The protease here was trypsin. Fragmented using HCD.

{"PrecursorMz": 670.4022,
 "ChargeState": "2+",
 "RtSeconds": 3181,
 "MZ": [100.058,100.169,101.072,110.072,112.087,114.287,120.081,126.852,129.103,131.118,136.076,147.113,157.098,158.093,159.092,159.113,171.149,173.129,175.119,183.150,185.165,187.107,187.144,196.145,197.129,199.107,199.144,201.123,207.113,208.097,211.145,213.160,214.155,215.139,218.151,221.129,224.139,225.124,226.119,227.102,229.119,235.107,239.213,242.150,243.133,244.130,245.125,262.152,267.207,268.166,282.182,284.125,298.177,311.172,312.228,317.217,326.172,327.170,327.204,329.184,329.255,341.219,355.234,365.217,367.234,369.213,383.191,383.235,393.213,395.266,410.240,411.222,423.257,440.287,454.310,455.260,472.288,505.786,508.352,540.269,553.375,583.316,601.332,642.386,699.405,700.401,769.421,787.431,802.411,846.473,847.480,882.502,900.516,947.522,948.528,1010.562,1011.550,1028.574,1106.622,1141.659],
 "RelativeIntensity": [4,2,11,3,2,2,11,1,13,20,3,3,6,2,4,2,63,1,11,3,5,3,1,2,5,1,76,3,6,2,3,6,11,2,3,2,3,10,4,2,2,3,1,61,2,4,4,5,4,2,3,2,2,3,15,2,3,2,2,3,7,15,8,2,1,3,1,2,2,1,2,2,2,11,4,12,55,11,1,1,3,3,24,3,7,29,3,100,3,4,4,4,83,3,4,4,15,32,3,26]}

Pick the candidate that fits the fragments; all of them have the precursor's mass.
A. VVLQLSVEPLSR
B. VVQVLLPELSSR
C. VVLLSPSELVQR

A, that is, VVLQLSVEPLSR.

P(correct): 99%
Assignments: 787.431: y7+; 900.516: y8+; 199.144: b2+; 171.149: a2+; 242.150: LQ internal; 472.288: y4+; 1028.574: y9+; 700.401: y6+; 1141.659: y10+; 601.332: y5+; 341.219: VLQ internal; 312.228: b3+; 1011.550: y9-NH3+; 455.260: y4-NH3+; 175.119: y1+; 101.072: Q immonium; 505.786: y9-H2O++; 214.155: LQ-CO internal; 440.287: b4+; 355.234: LQL internal; 213.160: VL internal; 185.165: VL-CO internal; 262.152: y2+; 1010.562: y9-H2O+; 882.502: y8-H2O+; 245.125: y2-NH3+; 183.150: PL-CO internal; 583.316: y5-H2O+; 201.123: LS internal; 553.375: b5+; 326.172: VEP internal; 769.421: y7-H2O+; 211.145: PL internal; 187.107: SV internal; 311.172: QLS-H2O internal; 329.184: QLS internal; 159.113: SV-CO internal; 227.102: EP internal; 423.257: b4-NH3+; 229.119: VE internal; 158.093: y1-NH3+; 298.177: PLS internal; 112.087: R-NH3 immonium; 199.107: EP-CO internal; 173.129: LS-CO internal